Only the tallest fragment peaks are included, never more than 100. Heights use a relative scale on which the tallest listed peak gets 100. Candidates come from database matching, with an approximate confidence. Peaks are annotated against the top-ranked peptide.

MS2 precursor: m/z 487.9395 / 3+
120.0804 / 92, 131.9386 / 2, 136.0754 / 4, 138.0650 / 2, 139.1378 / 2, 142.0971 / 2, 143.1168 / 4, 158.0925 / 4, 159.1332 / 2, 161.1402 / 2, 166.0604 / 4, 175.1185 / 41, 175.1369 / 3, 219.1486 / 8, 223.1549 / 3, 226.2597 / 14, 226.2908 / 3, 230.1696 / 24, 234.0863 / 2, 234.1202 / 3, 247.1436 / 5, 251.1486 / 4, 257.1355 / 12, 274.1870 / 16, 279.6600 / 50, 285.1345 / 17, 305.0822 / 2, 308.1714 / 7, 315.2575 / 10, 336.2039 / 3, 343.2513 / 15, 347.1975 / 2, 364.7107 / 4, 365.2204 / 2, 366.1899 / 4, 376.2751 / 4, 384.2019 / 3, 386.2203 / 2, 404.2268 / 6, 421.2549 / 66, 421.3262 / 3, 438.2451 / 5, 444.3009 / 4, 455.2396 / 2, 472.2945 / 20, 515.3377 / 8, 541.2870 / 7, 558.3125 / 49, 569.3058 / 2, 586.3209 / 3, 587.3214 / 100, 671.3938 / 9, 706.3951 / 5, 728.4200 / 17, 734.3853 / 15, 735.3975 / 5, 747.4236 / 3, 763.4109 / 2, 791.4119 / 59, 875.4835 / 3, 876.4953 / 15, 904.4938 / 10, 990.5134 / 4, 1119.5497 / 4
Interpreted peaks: 175.1185 is y1, 274.1870 is y2, 421.2549 is y3, 558.3125 is y4, 279.6600 is y4(2+), 671.3938 is y5, 336.2039 is y5(2+), 728.4200 is y6, 364.7107 is y6(2+), 875.4835 is y7, 438.2451 is y7(2+), 990.5134 is y8, 1119.5497 is y9, 343.2513 is b1, 472.2945 is b2, 587.3214 is b3, 734.3853 is b4, 791.4119 is b5, 904.4938 is b6, 158.0925 is y1-NH3, 404.2268 is y3-NH3, 541.2870 is y4-NH3, 569.3058 is b3-H2O, 315.2575 is a1, 444.3009 is a2, 706.3951 is a4, 763.4109 is a5, 876.4953 is a6, 219.1486 is internal FV-CO, 223.1549 is internal LH-CO, 247.1436 is internal FV, 251.1486 is internal LH, 285.1345 is internal HF, 308.1714 is internal GLH, 384.2019 is internal HFV, 455.2396 is internal FGLH, 120.0804 is immonium F, 230.1696 is cleaved tag
Best hit: [TMT6plex]-IEDFGLHFVR
Confidence: very high
Could also be: none
Mods: a TMT 6/10/11-plex tag on the N-terminus
Calculated mass: 1460.7979 Da
Backbone bonds with an ion: 9 of 9
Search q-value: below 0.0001
Protein match: Inositol polyphosphate 5-phosphatase K (INPP5K, Q9BT40)
Position in protein: 197-206
Protein's organism: Homo sapiens
Stretches of unproven order: none

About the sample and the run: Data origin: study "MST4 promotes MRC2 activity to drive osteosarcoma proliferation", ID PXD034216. The sample is from Homo sapiens. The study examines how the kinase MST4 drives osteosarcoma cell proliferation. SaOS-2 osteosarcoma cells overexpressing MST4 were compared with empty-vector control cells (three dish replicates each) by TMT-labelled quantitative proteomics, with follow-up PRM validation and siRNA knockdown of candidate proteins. Digestion enzyme: trypsin. The mass spectrometer used was Orbitrap Fusion, with HCD as the fragmentation method.